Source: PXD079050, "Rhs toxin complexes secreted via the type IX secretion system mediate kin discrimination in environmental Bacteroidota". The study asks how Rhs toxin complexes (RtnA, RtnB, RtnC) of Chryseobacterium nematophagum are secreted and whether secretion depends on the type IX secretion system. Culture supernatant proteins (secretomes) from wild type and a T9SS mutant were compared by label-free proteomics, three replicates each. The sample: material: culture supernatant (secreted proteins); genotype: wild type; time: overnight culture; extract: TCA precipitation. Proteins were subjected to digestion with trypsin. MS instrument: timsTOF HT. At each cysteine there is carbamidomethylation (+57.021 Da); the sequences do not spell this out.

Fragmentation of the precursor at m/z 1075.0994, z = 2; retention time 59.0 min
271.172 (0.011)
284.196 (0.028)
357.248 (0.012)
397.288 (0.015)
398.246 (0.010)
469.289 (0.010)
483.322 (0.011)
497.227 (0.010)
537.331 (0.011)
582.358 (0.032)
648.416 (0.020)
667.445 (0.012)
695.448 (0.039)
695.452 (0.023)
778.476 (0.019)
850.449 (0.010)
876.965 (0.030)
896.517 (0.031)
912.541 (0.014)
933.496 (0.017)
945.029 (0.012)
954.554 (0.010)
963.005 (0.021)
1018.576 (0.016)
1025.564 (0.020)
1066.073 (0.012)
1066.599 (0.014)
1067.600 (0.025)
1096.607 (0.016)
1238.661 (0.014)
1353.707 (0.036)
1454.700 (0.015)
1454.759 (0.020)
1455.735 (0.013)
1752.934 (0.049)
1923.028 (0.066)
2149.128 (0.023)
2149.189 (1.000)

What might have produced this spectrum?
LIGIGGAITDAAAETFYKLPK
Reliability: 99%
Other possibilities: none

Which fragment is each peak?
{"284.196": "b3", "357.248": "y3", "397.288": "b4", "582.358": "b7", "648.416": "y5", "695.448": "b8", "778.476": "b9-H2O", "876.965": "y17²⁺", "896.517": "y7", "933.496": "y18²⁺", "1018.576": "y20²⁺", "1025.564": "y8", "1066.073": "precursor-H2O²⁺", "1066.599": "precursor-NH3²⁺", "1096.607": "y9", "1238.661": "y11", "1353.707": "y12", "1454.759": "y13", "1752.934": "y17", "1923.028": "y19", "2149.189": "precursor"}

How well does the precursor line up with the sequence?
The error is +0.6 ppm, given a calculated m/z of 1075.0988.

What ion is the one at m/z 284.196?
The peak at m/z 284.196 is the ion b3, which here means the first 3 residues (LIG), charge 1+.

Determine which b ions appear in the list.
b3, b4, b7 and b8.